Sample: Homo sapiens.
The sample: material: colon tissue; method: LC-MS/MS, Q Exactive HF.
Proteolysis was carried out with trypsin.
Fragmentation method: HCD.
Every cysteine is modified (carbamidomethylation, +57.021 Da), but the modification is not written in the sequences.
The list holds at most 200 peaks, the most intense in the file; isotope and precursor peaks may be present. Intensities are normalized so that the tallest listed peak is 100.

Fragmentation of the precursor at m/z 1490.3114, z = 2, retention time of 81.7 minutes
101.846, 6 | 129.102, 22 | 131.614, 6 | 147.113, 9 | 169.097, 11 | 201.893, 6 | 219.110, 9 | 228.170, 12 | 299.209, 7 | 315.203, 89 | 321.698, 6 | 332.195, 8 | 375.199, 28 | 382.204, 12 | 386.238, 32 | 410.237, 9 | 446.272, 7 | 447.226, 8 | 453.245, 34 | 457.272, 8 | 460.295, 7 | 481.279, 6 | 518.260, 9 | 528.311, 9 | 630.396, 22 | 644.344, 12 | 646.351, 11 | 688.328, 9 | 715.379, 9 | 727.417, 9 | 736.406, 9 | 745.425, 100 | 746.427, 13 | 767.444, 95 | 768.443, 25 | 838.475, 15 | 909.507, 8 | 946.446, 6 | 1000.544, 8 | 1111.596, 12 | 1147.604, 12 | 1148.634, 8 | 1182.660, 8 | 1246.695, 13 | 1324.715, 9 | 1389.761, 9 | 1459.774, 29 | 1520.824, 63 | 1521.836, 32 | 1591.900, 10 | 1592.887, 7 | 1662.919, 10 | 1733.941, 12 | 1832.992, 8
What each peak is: 147.113 -> y1, 315.203 -> y3, 386.238 -> y4, 457.272 -> y5, 528.311 -> y6, 767.444 -> y9, 838.475 -> y10, 909.507 -> y11, 1111.596 -> y13, 1182.660 -> y14, 1324.715 -> y16, 1520.824 -> y18, 1591.900 -> y19, 1662.919 -> y20, 1733.941 -> y21, 1832.992 -> y22, 228.170 -> b2, 299.209 -> b3, 446.272 -> b4, 630.396 -> b6, 745.425 -> b7, 1000.544 -> b10, 1147.604 -> b11, 1246.695 -> b12, 1459.774 -> b15, 129.102 -> y1-H2O, 727.417 -> b7-H2O, 169.097 -> int AP, 219.110 -> int AF, 332.195 -> int AFL, 410.237 -> int PVAAA, 447.226 -> int FLAD, 453.245 -> int PAAAAA, 746.427 -> b7 isotope, 768.443 -> y9 isotope, 1521.836 -> y18 isotope
Shortlist:
1. VKAFLADPSAFVAAAPVAAATTAAPAAAAAPAK - 90%
Modifications: none | Molecular formula: C137H219N35O39 | Intensity explained: 83% | From protein: Large ribosomal subunit protein uL10 (RPLP0, P05388) | Protein positions: 265-297 | Order not shown by the fragments: V1-K2, L5-A6, P8-A10, P16-V17, P25-A27, P31-A32